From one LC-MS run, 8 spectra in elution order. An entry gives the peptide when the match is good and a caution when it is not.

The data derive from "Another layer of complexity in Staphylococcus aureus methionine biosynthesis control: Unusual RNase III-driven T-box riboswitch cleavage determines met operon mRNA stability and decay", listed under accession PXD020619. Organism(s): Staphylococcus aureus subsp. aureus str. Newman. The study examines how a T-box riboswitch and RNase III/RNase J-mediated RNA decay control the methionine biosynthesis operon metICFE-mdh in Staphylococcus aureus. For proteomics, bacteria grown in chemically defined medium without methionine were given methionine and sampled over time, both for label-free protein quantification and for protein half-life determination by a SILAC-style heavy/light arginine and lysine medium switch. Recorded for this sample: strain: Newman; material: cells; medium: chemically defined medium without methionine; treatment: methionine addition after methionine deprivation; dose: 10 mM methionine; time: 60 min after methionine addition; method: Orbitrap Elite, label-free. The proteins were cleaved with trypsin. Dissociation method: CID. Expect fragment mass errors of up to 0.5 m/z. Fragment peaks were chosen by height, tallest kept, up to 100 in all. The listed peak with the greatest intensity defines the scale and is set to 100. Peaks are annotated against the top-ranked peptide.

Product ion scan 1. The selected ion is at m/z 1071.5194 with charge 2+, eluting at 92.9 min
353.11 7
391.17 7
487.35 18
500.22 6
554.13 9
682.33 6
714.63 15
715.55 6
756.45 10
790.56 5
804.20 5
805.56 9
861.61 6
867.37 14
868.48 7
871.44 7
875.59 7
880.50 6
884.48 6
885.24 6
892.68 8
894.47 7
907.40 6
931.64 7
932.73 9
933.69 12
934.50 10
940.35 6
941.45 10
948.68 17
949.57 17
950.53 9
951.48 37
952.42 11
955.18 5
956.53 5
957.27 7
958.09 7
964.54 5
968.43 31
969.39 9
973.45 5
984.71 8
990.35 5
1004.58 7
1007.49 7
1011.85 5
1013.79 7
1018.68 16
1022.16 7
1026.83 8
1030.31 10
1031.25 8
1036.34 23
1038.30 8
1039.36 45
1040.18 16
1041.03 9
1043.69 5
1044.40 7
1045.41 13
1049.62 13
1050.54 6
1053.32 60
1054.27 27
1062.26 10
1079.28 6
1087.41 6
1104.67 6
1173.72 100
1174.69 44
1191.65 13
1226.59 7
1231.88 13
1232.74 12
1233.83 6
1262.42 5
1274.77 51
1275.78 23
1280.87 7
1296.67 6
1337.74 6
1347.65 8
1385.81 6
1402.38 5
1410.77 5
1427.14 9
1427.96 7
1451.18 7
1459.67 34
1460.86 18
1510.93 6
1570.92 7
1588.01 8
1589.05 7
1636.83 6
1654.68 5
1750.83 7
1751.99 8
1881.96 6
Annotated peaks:
391.17  b3
487.35  y4
554.13  b4
682.33  b5
714.63  y6
715.55  y6 iso1
861.61  y7
867.37  b7
868.48  b7 iso1
931.64  y8-NH3
940.35  a8
948.68  y8
949.57  y16++
951.48  b8-NH3
952.42  b8-NH3 iso1
968.43  b8
969.39  b8 iso1
1062.26  precursor-H2O++
1173.72  y10
1174.69  y10 iso1
1274.77  y11
1275.78  y11 iso1
1385.81  y12-NH3
1459.67  y13
1460.86  y13 iso1
1570.92  y14-NH3
1588.01  y14
1589.05  y14 iso1
1636.83  b14-H2O
1654.68  b14
1750.83  b15-H2O
1751.99  b15-H2O iso1
1881.96  b16
ID: NEM[+15.9949]YQGQTPQSFNINLLK at M+1
Confidence: firm, 99%
Formula: C93H145N25O31S
Bond coverage: 11 of 17
Source protein: Ribitol-5-phosphate cytidylyltransferase 1 (tarI1, Q99WW8)
Position in protein: 161-178

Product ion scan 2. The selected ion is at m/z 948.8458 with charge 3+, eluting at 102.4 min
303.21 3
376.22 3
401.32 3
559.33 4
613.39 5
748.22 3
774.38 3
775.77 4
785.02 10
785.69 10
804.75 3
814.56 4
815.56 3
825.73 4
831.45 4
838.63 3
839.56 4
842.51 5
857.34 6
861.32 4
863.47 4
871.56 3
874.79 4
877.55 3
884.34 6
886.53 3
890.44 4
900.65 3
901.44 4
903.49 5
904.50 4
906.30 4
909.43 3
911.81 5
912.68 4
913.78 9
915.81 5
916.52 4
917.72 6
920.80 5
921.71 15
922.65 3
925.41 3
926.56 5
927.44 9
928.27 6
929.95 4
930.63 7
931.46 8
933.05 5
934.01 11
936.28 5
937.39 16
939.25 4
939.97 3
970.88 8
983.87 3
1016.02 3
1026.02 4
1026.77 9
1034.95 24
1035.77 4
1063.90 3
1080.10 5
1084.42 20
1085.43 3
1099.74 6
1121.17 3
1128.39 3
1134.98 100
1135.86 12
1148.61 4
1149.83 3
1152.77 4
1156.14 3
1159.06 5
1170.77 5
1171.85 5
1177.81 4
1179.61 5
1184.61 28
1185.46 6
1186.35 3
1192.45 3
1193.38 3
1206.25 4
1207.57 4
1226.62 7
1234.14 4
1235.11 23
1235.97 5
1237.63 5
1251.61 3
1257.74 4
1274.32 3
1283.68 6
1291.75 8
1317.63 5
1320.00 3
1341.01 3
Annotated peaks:
376.22  b4
785.02  b15-H2O++
913.78  y16++
970.88  y17++
1034.95  y18++
1084.42  y19++
1134.98  y20++
1184.61  y21++
1235.11  y22++
1257.74  y11
ID: M[+15.9949]GGNTVTVQNLEVVQVDTENKVILVK at M+1
Confidence: fair, 70%
Close rivals: M[+15.9949]GGNTVTVQN[+0.9840]LEVVQVDTENKVILVK (speculative, 10%); M[+15.9949]GGNTVTVQNLEVVQVDTEN[+0.9840]KVILVK (speculative, 10%); M[+15.9949]GGNTVTVQNLEVVQ[+0.9840]VDTENKVILVK (speculative, 5%)
Source protein: Large ribosomal subunit protein uL3 (rplC, A6QJ92)
Position in protein: 173-198

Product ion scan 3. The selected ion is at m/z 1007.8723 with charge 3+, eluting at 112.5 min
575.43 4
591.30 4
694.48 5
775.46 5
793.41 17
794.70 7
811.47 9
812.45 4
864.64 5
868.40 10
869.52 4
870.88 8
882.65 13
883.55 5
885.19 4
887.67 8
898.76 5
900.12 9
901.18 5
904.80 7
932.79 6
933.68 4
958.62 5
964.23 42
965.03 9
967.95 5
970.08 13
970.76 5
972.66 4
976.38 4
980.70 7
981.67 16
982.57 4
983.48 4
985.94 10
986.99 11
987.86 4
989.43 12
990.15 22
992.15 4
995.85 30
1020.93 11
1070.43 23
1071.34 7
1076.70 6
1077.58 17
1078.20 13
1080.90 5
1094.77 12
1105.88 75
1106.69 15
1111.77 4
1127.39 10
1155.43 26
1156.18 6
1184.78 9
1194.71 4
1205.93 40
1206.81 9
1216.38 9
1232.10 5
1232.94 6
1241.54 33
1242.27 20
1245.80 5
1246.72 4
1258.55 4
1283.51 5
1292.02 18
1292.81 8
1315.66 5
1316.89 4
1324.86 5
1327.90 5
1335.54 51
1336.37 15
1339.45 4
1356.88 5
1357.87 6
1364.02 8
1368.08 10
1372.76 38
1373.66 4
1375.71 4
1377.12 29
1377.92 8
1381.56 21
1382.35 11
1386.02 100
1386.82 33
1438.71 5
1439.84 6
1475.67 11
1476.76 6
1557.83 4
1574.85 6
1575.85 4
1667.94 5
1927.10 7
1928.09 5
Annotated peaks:
793.41  b8-H2O
811.47  b8
812.45  b8 iso1
887.67  y7
964.23  y16++
970.08  y26+++
981.67  b10
982.57  b10 iso1
1020.93  y17++
1070.43  y18++
1076.70  b11-H2O
1094.77  b11
1105.88  y19++
1155.43  y20++
1205.93  y21++
1241.54  y22++
1258.55  y10
1292.02  y23++
1335.54  y24++
1357.87  y11
1381.56  b25++
1386.02  y25++
1927.10  y16
1928.09  y16 iso1
ID: IHTSTATVAVLPEVEDVEIEIRNEDLK at M+1
Confidence: fair, 70%
Close rivals: IHTSTATVAVLPEVEDVEIEIRN[+0.9840]EDLK (speculative, 20%)
Source protein: Peptide chain release factor 1 (prfA, A6QIW2)
Position in protein: 195-221

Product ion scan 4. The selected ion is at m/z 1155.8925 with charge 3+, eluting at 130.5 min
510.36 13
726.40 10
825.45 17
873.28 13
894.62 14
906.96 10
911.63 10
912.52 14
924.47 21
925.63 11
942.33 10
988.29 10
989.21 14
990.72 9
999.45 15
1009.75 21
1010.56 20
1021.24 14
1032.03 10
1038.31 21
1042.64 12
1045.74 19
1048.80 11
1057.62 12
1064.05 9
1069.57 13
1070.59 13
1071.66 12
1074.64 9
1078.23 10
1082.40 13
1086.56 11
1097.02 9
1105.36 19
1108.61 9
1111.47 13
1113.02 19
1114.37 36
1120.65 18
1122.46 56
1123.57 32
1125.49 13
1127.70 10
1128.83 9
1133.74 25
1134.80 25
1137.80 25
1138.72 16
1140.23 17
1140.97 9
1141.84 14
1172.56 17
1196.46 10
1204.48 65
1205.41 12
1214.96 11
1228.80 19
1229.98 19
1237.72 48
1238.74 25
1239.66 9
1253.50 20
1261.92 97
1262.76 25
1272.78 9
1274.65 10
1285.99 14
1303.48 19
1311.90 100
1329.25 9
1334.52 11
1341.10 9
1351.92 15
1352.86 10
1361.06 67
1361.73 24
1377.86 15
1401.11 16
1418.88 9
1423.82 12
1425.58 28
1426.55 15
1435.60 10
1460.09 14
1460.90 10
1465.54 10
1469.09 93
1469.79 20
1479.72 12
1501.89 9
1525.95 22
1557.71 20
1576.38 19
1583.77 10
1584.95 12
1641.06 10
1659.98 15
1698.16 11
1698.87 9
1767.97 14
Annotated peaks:
510.36  b5-H2O
726.40  b7-H2O
825.45  b8-H2O or b15-H2O++
894.62  y8
924.47  b9-H2O
925.63  b9-H2O iso1
1009.75  y9
1032.03  y18++
1057.62  b10
1114.37  b20++
1122.46  y10
1123.57  y10 iso1
1204.48  y21++
1228.80  b22++
1237.72  y11
1238.74  y11 iso1
1261.92  y22++
1311.90  y23++
1361.06  y24++
1401.11  b25++
1423.82  y13
1469.09  y26++
1525.95  y27++
1557.71  b28++
1576.38  y28++
1583.77  y14
1584.95  y14 iso1
1641.06  y29++
1659.98  b30++
1698.87  y15
ID: LAETLSEVVDTPM[+15.9949]HQVN[+0.9840]C[+57.0215]SVDLDTESLLGFK at M+1
Confidence: fair, 65%
Close rivals: LAETLSEVVDTPM[+15.9949]HQ[+0.9840]VNC[+57.0215]SVDLDTESLLGFK at M+1 (speculative, 25%)
Source protein: Uncharacterized protein SAV1409 (SAV1409, Q99U78)
Position in protein: 40-70

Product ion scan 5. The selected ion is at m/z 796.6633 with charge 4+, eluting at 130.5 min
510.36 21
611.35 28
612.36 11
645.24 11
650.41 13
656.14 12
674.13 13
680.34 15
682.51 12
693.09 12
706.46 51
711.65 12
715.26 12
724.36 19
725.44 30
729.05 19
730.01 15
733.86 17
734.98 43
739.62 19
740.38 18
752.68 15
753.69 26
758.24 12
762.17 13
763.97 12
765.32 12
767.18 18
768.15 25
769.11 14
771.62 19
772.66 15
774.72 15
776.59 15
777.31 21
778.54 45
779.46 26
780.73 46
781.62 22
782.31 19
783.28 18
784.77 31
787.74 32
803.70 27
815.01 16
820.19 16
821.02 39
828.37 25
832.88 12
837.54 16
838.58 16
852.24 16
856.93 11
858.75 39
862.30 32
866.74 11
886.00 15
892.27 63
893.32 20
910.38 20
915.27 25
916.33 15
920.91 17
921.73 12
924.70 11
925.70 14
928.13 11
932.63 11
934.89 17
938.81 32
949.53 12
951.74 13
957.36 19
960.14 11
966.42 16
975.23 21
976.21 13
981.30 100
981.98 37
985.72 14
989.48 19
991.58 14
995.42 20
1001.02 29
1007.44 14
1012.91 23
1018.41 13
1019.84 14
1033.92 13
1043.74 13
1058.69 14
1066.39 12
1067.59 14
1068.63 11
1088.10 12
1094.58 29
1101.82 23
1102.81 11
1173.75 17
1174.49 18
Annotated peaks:
510.36  y4
611.35  y5
612.36  y5 iso1
724.36  y6
803.70  b14++
837.54  y7
966.42  y8
1058.69  b19++
1067.59  y9
1068.63  y9 iso1
1173.75  b21++
ID: GPIHFNLPFRDPLTPDLNATELLTSEM[+15.9949]K at M+1
Confidence: fair, 75%
Close rivals: other (speculative, 25%)

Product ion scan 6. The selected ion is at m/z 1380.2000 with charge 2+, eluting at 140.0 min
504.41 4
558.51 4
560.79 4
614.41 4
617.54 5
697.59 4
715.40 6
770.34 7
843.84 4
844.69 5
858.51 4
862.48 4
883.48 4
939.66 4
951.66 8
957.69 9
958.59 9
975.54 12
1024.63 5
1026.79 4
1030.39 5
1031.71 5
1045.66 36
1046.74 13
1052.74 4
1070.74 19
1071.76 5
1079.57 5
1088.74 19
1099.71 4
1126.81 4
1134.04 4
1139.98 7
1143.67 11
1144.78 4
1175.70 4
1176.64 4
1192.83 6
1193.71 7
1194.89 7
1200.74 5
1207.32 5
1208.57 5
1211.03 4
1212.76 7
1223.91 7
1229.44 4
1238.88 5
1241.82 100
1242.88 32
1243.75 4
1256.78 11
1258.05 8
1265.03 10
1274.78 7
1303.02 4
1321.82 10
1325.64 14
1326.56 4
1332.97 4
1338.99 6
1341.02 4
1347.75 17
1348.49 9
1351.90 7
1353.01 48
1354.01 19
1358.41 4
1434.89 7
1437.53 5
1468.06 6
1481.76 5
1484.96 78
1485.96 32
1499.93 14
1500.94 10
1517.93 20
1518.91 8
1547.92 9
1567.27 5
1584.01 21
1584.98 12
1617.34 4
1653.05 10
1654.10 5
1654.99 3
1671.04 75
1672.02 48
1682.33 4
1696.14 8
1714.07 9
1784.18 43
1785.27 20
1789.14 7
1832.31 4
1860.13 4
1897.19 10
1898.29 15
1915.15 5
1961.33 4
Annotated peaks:
504.41  y4
617.54  y5
697.59  b8-H2O
715.40  b8
844.69  y7
862.48  b9
957.69  b10-H2O
958.59  y8
975.54  b10
1045.66  y9
1046.74  y9 iso1
1070.74  b11-H2O
1071.76  b11-H2O iso1
1088.74  b11
1126.81  y10-H2O
1144.78  y10
1175.70  b12
1200.74  y22++
1223.91  y11-H2O
1229.44  y23++
1241.82  y11
1242.88  y11 iso1
1256.78  b13-H2O
1265.03  y24++
1274.78  b13
1351.90  y12-H2O
1484.96  y13
1485.96  y13 iso1
1499.93  b15-H2O
1500.94  b15-H2O iso1
1517.93  b15
1518.91  b15 iso1
1584.01  y14
1584.98  y14 iso1
1653.05  y15-H2O
1654.10  y15-H2O iso1
1671.04  y15
1672.02  y15 iso1
1714.07  b17
1784.18  y16
1785.27  y16 iso1
1897.19  y17
1898.29  y17 iso1
1915.15  b19
ID: TEAGGDALM[+15.9949]ILSVDQPVSNNIIDELK at M+1
Confidence: firm, 99%
Formula: C117H196N30O44S
Bond coverage: 16 of 25
Source protein: D-3-phosphoglycerate dehydrogenase (serA, A0A0H3KDB7)
Position in protein: 492-517

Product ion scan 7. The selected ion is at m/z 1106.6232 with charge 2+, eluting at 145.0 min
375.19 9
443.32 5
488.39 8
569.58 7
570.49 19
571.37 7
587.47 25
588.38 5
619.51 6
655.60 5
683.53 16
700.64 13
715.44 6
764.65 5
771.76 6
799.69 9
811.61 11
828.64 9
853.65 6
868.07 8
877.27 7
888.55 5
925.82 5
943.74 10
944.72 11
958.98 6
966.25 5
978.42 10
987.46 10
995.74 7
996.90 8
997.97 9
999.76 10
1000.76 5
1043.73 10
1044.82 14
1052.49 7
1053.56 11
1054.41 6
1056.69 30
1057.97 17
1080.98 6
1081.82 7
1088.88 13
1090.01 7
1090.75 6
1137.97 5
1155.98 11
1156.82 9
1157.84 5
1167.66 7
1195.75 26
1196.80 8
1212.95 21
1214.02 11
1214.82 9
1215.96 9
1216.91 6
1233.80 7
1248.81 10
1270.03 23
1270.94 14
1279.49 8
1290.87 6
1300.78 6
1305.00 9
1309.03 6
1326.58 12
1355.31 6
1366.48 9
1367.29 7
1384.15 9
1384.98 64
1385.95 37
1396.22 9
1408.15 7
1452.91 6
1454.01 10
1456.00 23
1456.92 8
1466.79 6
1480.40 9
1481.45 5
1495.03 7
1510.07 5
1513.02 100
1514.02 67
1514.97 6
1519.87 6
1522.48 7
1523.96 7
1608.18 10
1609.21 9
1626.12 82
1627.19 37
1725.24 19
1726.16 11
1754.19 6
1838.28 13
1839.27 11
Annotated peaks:
488.39  b4
570.49  b5-NH3 or y5-NH3
587.47  b5 or y5
683.53  b6-NH3
700.64  b6
799.69  y7
811.61  b8-NH3
828.64  b8
943.74  b9
999.76  y9
1056.69  y10
1137.97  y11-H2O
1155.98  y11
1156.82  b12
1157.84  b12 iso1
1195.75  b13-H2O
1212.95  y12
1214.02  y12 iso1
1270.03  y13
1270.94  y13 iso1
1300.78  b14
1384.98  y14
1385.95  y14 iso1
1456.00  y15
1456.92  y15 iso1
1495.03  y16-H2O
1510.07  b16-NH3
1513.02  y16
1514.02  y16 iso1
1608.18  y17-H2O or b17-H2O
1626.12  y17
1627.19  y17 iso1
1725.24  y18
1726.16  y18 iso1
1754.19  b18
1838.28  y19
1839.27  y19 iso1
ID: M[+15.9949]NILVIGAN[+0.9840]GGVGSLLVQQLAK
Confidence: good, 85%
Close rivals: other (speculative, 15%)
Formula: C97H170N26O30S
Precursor error: +1.0 ppm
Bond coverage: 14 of 21
Source protein: Uncharacterized protein (NWMN_2048, A0A0H3KI18)
Position in protein: 1-22

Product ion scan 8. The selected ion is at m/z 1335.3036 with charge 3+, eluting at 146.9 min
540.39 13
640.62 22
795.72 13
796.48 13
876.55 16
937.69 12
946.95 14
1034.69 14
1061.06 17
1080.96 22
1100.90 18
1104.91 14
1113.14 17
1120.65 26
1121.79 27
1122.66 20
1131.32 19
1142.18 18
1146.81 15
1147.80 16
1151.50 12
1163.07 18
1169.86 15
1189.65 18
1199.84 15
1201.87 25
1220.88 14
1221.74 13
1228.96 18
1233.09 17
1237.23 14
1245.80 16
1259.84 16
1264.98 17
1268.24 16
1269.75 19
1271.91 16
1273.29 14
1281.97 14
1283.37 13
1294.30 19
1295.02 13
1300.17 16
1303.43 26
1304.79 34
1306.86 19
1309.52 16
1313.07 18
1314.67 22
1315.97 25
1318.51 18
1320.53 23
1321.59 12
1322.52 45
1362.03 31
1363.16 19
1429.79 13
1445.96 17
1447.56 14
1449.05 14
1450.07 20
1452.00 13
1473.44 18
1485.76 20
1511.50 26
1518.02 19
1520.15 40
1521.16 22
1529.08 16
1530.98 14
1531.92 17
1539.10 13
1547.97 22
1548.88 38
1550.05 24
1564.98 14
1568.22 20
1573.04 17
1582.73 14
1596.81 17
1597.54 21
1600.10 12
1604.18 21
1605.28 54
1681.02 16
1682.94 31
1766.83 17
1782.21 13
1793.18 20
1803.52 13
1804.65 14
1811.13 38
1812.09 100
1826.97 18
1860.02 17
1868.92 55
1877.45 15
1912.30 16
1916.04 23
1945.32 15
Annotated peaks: no ion series assigned
ID: no peptide assigned